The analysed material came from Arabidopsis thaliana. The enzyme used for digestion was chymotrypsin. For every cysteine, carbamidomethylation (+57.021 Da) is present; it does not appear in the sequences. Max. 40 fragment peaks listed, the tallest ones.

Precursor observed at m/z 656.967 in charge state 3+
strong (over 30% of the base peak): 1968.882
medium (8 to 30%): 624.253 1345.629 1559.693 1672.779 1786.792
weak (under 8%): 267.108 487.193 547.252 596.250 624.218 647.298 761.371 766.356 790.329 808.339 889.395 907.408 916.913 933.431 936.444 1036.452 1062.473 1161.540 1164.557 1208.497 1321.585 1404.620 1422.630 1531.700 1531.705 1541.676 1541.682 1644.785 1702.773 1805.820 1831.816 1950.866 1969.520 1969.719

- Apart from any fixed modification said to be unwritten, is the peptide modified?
  No, there is none to report.

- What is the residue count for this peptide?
  Residues: 17.

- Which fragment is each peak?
  267.108: b2
487.193: b4
547.252: y4
624.253: b5
790.329: b7-H2O
808.339: b7
889.395: b8-H2O
907.408: b8
933.431: y8
1036.452: b9
1062.473: y9
1161.540: y10
1208.497: b11
1321.585: b12
1345.629: y12
1404.620: b13-H2O
1422.630: b13
1531.700: a14
1541.676: b14-H2O
1559.693: b14
1644.785: a15
1672.779: b15
1702.773: y15
1831.816: y16
1968.882: prec

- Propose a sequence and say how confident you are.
  HEYGHPSVEGDITHIDY
Estimated probability: 99%

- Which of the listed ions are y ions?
  y4, y8, y9, y10, y12, y15 and y16.